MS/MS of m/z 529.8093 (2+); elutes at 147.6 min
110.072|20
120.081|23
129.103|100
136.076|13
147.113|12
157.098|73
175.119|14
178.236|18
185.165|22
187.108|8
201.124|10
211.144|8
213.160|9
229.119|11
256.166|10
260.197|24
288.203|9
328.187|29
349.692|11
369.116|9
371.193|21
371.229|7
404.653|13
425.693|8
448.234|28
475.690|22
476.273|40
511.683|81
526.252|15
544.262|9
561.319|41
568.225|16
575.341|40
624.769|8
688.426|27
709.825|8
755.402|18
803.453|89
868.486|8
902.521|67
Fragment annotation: 129.103 [a1], 147.113 [y1], 157.098 [b1], 185.165 [internal LV-CO], 187.108 [internal VS], 201.124 [internal DL-CO], 213.160 [internal LV], 229.119 [internal DL], 256.166 [b2], 260.197 [y2], 328.187 [internal VDL], 371.193 [b3], 371.229 [y3-H2O], 476.273 [y4], 575.341 [y5], 688.426 [y6], 803.453 [y7], 902.521 [y8]
Likeliest peptide: (carb)-IVDLVSELK (0.90)
Modified residues: carbamylation on the N-terminus
Explained intensity: 60%
Backbone bonds with an ion: 7 of 8
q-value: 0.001
Protein: Kallistatin (SERPINA4, P29622)
Location: 194-202

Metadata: Sample species: Homo sapiens. Recorded for this sample: material: nucleus pulposus; treatment: ex vivo explant culture with heavy arginine and lysine in hypoxia (1% oxygen); time: 7 days; medium: arginine- and lysine-free alpha-MEM with 10% dialysed FBS, Arg6 and Lys4. Proteins were cut into peptides with trypsin. Instrument = Orbitrap Fusion Lumos; fragmentation = HCD.